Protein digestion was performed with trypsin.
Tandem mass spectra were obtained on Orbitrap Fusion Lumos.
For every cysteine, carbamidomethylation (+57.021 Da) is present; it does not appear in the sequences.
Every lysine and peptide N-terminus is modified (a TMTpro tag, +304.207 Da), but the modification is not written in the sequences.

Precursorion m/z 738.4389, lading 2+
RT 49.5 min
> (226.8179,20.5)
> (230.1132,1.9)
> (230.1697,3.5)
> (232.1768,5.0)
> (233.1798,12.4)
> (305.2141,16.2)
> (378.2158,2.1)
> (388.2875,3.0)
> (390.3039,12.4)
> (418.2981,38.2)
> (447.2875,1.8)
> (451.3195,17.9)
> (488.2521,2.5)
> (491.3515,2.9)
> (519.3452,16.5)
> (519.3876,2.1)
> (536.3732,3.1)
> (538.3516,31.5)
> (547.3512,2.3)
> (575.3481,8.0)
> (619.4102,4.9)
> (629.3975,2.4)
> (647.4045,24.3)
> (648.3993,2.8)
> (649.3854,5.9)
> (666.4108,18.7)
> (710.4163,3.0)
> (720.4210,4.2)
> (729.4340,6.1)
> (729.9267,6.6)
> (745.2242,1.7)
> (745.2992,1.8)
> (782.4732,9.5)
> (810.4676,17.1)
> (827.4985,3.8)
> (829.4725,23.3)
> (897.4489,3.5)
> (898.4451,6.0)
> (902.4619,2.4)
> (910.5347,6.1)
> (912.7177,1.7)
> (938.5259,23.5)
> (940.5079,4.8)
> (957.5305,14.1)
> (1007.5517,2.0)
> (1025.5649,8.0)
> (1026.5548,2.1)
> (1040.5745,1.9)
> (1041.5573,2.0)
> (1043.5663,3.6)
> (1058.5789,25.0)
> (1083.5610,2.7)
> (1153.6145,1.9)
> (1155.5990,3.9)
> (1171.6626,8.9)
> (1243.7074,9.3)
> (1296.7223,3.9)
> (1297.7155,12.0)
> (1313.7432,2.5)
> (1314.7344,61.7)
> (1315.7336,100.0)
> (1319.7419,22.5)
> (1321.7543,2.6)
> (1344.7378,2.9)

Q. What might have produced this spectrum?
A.
* LTQYQSK | near certain

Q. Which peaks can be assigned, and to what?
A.
230.1132,int. TQ
305.2141,intact tag
390.3039,a1
418.2981,b1
451.3195,y1
491.3515,a2
519.3452,b2
538.3516,y2
619.4102,a3
629.3975,b3-H2O
647.4045,b3
648.3993,y3-H2O
649.3854,y3-NH3
666.4108,y3
729.4340,p-H2O++
729.9267,p-NH3++
782.4732,a4
810.4676,b4
829.4725,y4
910.5347,a5
938.5259,b5
940.5079,y5-NH3
957.5305,y5
1007.5517,b6-H2O
1025.5649,b6
1040.5745,y6-H2O
1041.5573,y6-NH3
1058.5789,y6

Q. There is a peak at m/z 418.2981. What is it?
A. What appears at m/z 418.2981 is b1, namely the first residue (L), charge 1+.

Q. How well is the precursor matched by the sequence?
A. Against the calculated m/z of 738.4393, the error is -0.6 ppm.